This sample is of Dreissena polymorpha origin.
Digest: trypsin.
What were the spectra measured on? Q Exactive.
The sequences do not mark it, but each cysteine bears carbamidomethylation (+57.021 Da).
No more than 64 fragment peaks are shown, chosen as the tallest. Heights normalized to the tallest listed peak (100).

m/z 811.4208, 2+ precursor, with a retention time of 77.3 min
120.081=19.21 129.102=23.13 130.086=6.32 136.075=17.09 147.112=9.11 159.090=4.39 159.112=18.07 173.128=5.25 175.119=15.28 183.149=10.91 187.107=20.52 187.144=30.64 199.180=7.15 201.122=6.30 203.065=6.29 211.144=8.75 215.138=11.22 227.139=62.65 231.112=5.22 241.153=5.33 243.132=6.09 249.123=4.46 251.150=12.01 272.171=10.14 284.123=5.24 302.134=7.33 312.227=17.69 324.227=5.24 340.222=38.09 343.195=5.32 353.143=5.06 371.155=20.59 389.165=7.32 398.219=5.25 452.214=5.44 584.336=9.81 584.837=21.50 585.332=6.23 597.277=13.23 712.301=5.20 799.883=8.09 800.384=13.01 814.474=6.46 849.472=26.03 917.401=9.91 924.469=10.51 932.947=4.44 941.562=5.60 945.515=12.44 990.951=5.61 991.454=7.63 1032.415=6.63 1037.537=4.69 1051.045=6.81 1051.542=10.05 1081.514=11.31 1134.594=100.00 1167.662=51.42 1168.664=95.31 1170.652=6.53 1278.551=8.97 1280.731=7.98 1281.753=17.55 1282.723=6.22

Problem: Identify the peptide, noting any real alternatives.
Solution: SVDSVPILVDQYMR [90%]

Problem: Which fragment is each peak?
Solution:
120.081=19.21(?) 129.102=23.13(?) 130.086=6.32(?) 136.075=17.09(Y immonium) 147.112=9.11(?) 159.090=4.39(?) 159.112=18.07(a_2) 173.128=5.25(?) 175.119=15.28(y_1) 183.149=10.91(?) 187.107=20.52(b_2) 187.144=30.64(?) 199.180=7.15(?) 201.122=6.30(?) 203.065=6.29(?) 211.144=8.75(?) 215.138=11.22(?) 227.139=62.65(?) 231.112=5.22(?) 241.153=5.33(?) 243.132=6.09(?) 249.123=4.46(?) 251.150=12.01(?) 272.171=10.14(?) 284.123=5.24(b_3-H2O) 302.134=7.33(b_3) 312.227=17.69(?) 324.227=5.24(internal-PIL) 340.222=38.09(?) 343.195=5.32(?) 353.143=5.06(?) 371.155=20.59(b_4-H2O) 389.165=7.32(b_4) 398.219=5.25(?) 452.214=5.44(?) 584.336=9.81(?) 584.837=21.50(?) 585.332=6.23(?) 597.277=13.23(y_4) 712.301=5.20(y_5) 799.883=8.09(?) 800.384=13.01(?) 814.474=6.46(?) 849.472=26.03(?) 917.401=9.91(?) 924.469=10.51(y_7) 932.947=4.44(?) 941.562=5.60(?) 945.515=12.44(?) 990.951=5.61(?) 991.454=7.63(?) 1032.415=6.63(?) 1037.537=4.69(y_8) 1051.045=6.81(?) 1051.542=10.05(?) 1081.514=11.31(?) 1134.594=100.00(y_9) 1167.662=51.42(?) 1168.664=95.31(?) 1170.652=6.53(?) 1278.551=8.97(?) 1280.731=7.98(?) 1281.753=17.55(?) 1282.723=6.22(?)

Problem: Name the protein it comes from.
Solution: S-(hydroxymethyl)glutathione dehydrogenase (DPMN_032745, A0A9D4M778), residues 326 to 339.

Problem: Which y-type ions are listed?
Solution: y1, y4, y5, y7, y8 and y9.

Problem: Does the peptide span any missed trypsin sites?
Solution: Count: 0.